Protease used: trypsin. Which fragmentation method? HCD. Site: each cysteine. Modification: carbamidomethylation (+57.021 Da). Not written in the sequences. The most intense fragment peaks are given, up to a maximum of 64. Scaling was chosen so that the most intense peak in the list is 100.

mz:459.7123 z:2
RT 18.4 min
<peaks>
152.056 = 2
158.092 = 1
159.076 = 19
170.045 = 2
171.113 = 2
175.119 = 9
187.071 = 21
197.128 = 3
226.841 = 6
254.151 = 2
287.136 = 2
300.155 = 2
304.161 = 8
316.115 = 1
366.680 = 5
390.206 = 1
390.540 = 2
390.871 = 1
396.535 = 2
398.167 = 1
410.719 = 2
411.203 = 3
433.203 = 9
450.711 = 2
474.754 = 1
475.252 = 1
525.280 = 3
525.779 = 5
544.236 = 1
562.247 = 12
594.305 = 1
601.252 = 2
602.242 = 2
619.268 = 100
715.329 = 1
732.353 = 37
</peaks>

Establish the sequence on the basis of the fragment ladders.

Neutral mass 917.410 Da (precursor m/z 459.7123, 2+).

y ladder (C-terminus first), start = water + proton (19.018):
y1 175.119: +156.101 = R
y2 304.161: +129.042 = E
y3 433.203: +129.042 = E
y4 562.247: +129.044 = E
y5 619.268: +57.021 = G
y6 732.353: +113.085 = L/I
Delta (MH+ - last y): 186.06 = a gap that may be W, or A + D, or E + G (this step gives no order)

b series | from N-terminus | start H+ (1.007):
b ion 187.071: +186.064 = a gap that may be W, or A + D, or E + G (this step gives no order)
b ion 300.155: +113.084 = L/I

So far the sequence reads <186.064>LGEEER, with masses in place of the unread parts. Leu and Ile weigh the same, so both are written L.

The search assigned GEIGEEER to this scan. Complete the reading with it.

Gap 186.064 -> GE (186.064)
Calculated mass 917.409 Da; observed 917.410 Da.

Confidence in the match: very high, 99%
Peaks accounted for: y1 at 175.12, y2 at 304.16, y3 at 433.20, y4 at 562.25, y5 at 619.27, y6 at 732.35, y6²⁺ at 366.68, b2 at 187.07, b3 at 300.16, y1-NH3 at 158.09, y2-NH3 at 287.14, y4-H2O at 544.24, y5-H2O at 601.25, y5-NH3 at 602.24, y6-NH3 at 715.33, a2 at 159.08, prec-H2O²⁺ at 450.71, int IG at 171.11, int GEE at 316.12